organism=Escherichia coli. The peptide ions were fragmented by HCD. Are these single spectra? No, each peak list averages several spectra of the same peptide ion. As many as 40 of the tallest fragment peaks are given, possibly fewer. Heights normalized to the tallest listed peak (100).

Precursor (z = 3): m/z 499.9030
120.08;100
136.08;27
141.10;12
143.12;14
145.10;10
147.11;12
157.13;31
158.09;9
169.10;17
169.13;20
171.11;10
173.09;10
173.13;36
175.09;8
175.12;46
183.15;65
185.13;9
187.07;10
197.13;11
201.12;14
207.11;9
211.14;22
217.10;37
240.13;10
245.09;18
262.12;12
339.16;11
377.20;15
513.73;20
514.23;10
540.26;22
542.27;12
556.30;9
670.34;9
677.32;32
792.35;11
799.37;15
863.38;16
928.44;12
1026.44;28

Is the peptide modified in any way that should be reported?
No, nothing to report.

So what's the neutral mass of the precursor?
The expression (m/z − 1.00728) × 3 evaluates to 1496.687 Da.

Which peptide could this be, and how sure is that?
FNPIYADHYAMR (confidence 99%)

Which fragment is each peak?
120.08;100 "imm(F)"
136.08;27 "imm(Y)"
141.10;12 "unassigned"
143.12;14 "unassigned"
145.10;10 "unassigned"
147.11;12 "unassigned"
157.13;31 "unassigned"
158.09;9 "y1-NH3"
169.10;17 "unassigned"
169.13;20 "unassigned"
171.11;10 "unassigned"
173.09;10 "unassigned"
173.13;36 "unassigned"
175.09;8 "unassigned"
175.12;46 "y1"
183.15;65 "internal PI-CO"
185.13;9 "unassigned"
187.07;10 "internal AD"
197.13;11 "unassigned"
201.12;14 "unassigned"
207.11;9 "unassigned"
211.14;22 "internal PI"
217.10;37 "unassigned"
240.13;10 "unassigned"
245.09;18 "b2-NH3"
262.12;12 "b2"
339.16;11 "y5++"
377.20;15 "y3"
513.73;20 "y8++"
514.23;10 "y8++ isotope"
540.26;22 "y4"
542.27;12 "unassigned"
556.30;9 "unassigned"
670.34;9 "unassigned"
677.32;32 "y5"
792.35;11 "y6"
799.37;15 "unassigned"
863.38;16 "y7"
928.44;12 "unassigned"
1026.44;28 "y8"

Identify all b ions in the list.
b2.

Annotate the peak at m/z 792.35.
At m/z 792.35: y6, corresponding to the last 6 residues (DHYAMR), charge 1+.